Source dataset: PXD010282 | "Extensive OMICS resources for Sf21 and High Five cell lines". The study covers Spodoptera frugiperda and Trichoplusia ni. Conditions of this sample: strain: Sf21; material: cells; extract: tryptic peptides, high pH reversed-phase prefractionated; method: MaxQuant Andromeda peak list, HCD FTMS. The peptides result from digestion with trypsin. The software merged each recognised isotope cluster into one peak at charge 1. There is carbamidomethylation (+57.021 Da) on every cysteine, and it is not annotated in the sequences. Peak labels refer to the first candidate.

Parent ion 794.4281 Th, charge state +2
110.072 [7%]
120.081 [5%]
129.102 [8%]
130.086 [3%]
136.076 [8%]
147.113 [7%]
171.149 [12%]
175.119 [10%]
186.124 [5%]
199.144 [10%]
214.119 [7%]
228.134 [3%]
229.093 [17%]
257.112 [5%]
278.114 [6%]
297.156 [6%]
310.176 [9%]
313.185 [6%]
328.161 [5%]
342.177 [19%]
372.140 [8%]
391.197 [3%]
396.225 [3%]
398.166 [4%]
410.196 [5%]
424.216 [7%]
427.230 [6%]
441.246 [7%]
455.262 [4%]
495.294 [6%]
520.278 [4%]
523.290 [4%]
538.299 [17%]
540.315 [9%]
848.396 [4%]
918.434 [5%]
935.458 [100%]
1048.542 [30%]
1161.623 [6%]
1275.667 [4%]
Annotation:
935.458	y8
1048.542	y9
342.177	int. NNL
229.093	int. NN
538.299	y4
171.149	a2
175.119	y1
199.144	b2
540.315	b5
136.076	Imm-Y
441.246	int. VNNL
214.119	int. VN
1161.623	y10
427.230	b4
313.185	b3
328.161	int. VNN
918.434	y8-NH3
186.124	int. VN-CO
523.290	b5-NH3
455.262	int. NNLL
398.166	int. PAND
1275.667	y11
396.225	int. LPAN
228.134	int. NL
Peptide call: VVNNLLPANDLSYR
Estimated confidence: 99%
Mods: none; Elemental formula: C70H114N20O22; Error: -0.0 ppm; Explained intensity: 76%; Cleavages seen: 7 of 13; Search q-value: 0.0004; Measured neutral mass: 1586.842 Da; Order taken from the database: P7-D10, L11-Y13